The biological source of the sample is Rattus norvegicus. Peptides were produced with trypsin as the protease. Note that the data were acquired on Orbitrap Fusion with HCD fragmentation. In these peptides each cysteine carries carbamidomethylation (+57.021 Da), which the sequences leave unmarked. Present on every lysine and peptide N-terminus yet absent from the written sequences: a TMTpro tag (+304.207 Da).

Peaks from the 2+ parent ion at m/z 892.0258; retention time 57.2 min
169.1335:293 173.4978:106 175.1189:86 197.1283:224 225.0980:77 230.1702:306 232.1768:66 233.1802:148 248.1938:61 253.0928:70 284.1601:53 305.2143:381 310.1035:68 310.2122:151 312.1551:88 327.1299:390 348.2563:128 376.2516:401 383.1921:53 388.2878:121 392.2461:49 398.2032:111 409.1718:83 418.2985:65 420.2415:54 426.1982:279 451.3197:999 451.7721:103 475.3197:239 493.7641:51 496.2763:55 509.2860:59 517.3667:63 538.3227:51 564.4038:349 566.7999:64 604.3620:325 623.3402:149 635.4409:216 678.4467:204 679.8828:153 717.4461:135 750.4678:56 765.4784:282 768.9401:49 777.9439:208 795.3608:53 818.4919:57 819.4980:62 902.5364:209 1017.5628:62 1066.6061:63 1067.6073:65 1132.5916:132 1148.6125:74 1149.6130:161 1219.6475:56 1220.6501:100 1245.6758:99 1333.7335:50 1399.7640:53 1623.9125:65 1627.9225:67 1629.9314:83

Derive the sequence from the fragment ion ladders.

For the precursor at m/z 892.0258 in charge state 2+, the neutral mass is 1782.037 Da.

y ions, from the C-terminus, starting at water plus a proton (19.018):
y1 451.3197: +432.3019 = K(+304.21)
y2 564.4038: +113.0841 = L/I
y3 635.4409: +71.0371 = A
y4 750.4678: +115.0269 = D
y ion 1066.6061: +316.1383 = a gap consistent with C(+57.02) + R
Delta (MH+ - last y): 716.44 = unidentified residues

b ions in order from the N-terminus, measured from a proton (1.007):
b1 376.2516: +375.2443 = A with the terminal +304.21
b2 475.3197: +99.0681 = V
b3 604.3620: +129.0423 = E
b4 717.4461: +113.0841 = L/I
b5 818.4919: +101.0458 = T
b ion 1148.6125: +330.1206 = unidentified residues
b ion 1219.6475: +71.0350 = A
Step from the final b ion to the whole peptide (MH+ - H2O): 545.39 = a gap consistent with K(+304.21) + L/I

b 818.4919 plus y 750.4678 differs from the neutral mass plus two protons by 215.09 = a gap consistent with N + T, or Q + S

Putting the steps together: AVELT<gap 215.09>DALK. This is not a full sequence. Each L may be isoleucine.

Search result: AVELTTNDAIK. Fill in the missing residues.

Gap 215.09 -> TN (215.091)
Calculated mass 1782.038 Da; observed 1782.037 Da.

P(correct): 99%
Marked peaks: y1 451.3197; b1 376.2516; intact tag 305.2143; y2 564.4038; b3 604.3620; b2 475.3197; y3 635.4409; b4 717.4461; a1 348.2563; b8 1148.6125; y7+i 1067.6073; y7 1066.6061; b5 818.4919; y4 750.4678; b9 1219.6475